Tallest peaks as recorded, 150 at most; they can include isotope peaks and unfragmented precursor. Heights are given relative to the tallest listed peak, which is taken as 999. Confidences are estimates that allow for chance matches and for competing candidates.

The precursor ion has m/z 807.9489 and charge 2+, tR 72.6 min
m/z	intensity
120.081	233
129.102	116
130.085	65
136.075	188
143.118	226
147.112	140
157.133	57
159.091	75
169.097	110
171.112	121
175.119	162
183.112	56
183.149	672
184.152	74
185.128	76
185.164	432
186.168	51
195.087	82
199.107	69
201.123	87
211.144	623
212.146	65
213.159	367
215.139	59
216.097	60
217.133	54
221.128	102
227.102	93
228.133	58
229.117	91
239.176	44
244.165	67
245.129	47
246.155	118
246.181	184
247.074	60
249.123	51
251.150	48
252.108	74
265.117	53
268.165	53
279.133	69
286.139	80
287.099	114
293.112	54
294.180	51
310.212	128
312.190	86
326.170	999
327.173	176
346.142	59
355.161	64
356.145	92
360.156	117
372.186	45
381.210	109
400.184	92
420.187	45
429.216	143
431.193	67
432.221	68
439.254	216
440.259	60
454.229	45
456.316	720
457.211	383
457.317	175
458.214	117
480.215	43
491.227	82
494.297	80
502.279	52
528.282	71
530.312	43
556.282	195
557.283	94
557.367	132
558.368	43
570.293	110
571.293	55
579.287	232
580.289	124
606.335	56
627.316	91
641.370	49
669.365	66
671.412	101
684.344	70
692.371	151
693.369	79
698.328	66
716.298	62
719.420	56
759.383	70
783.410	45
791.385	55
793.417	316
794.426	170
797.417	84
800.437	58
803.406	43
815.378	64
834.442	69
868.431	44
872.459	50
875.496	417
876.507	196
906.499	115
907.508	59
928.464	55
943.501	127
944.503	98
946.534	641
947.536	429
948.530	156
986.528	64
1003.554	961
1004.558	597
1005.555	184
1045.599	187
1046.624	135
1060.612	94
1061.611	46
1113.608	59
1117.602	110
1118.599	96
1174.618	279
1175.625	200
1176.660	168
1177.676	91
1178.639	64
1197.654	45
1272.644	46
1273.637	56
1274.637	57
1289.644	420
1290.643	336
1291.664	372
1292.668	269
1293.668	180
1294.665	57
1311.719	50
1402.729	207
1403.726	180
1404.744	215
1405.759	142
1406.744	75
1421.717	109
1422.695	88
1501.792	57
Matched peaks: 147.112 y1, 246.181 y2, 456.316 y4, 557.367 y5, 671.412 y6, 875.496 y8, 946.534 y9, 1045.599 y10, 1291.664 y12, 1404.744 y13, 1501.792 y14, 211.144 b2, 439.254 b4, 570.293 b5, 669.365 b6, 797.417 b8, 129.102 y1-H2O, 130.085 y1-NH3, 1274.637 y12-NH3, 183.149 a2, 641.370 a6, 228.133 VAG internal, 294.180 TPL-H2O internal, 310.212 PLV internal, 312.190 TPL internal, 326.170 PLD internal, 346.142 DMV internal, 360.156 LDM internal, 420.187 GFNT internal, 457.211 PLDM internal, 556.282 PLDMV internal, 627.316 PLDMVA internal, 120.081 Imm-F, 184.152 a2 iso1, 212.146 b2 iso1, 327.173 PLD internal iso1, 440.259 b4 iso1, 457.317 y4 iso1, 458.214 PLDM internal iso1, 557.283 PLDMV internal iso1, 558.368 y5 iso1, 571.293 b5 iso1, 876.507 y8 iso1, 947.536 y9 iso1, 1292.668 y12 iso1, 1293.668 y12 iso2, 1294.665 y12 iso3, 1405.759 y13 iso1
First choice: IPLDMVAGFNTPLVK 0.99
Formula: C75H123N17O20S; Theoretical neutral mass: 1613.8851 Da; Share of listed intensity explained: 45%; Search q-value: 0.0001; Protein match: BPI fold-containing family B member 1 (BPIFB1, Q8TDL5); Position in protein: 112-126; Species: Homo sapiens; Precursor neutral mass: 1613.883 Da; Stretches of unproven order: P12-L13

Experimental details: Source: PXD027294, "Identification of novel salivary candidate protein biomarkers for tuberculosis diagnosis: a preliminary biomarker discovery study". The sample was prepared from Homo sapiens. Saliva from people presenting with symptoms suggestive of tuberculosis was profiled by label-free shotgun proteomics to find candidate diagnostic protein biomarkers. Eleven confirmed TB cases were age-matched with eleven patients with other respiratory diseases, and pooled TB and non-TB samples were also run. Sample details: material: saliva. The digesting enzyme was trypsin. The measurements used Q Exactive as the mass spectrometer and HCD for fragmentation.